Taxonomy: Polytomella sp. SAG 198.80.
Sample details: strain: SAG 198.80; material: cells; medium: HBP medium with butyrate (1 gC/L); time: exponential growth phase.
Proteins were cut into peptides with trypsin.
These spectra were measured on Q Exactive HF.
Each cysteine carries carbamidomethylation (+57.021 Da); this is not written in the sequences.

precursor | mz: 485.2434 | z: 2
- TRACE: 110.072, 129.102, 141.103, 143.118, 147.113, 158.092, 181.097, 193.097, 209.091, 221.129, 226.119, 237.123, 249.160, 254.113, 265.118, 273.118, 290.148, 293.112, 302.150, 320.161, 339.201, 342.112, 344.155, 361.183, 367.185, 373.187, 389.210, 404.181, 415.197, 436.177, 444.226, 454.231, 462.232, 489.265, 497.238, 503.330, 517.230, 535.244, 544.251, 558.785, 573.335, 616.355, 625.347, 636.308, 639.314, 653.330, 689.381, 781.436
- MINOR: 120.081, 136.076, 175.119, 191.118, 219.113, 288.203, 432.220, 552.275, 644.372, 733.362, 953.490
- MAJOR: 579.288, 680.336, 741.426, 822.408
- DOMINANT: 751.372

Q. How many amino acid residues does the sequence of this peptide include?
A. Residue count: 9.

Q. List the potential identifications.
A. FAATFAADR [0.99]

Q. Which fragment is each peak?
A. 120.08 [immonium F], 158.09 [y1-NH3], 175.12 [y1], 191.12 [a2], 219.11 [b2], 273.12 [y2-NH3], 290.15 [b3], 302.15 [internal ATF-H2O], 320.16 [internal ATF], 344.16 [y3-NH3], 361.18 [y3], 367.19 [y7-H2O 2+], 373.19 [b4-H2O], 415.20 [y4-NH3], 432.22 [y4], 579.29 [y5], 680.34 [b7], 733.36 [y7-H2O], 751.37 [y7], 822.41 [y8]

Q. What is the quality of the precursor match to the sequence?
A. +0.7 ppm, based on a calculated m/z of 485.2431.

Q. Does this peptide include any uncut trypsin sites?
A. None were missed.

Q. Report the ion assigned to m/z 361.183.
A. mz=361.183; ion=y3; description=the last 3 residues (ADR), charge 1+

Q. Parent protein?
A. PCI domain-containing protein (PPAR00522_LOCUS6434, A0A7S0UV71, Polytomella parva), residues 486 to 494 (other genes whose proteins hold it: 1).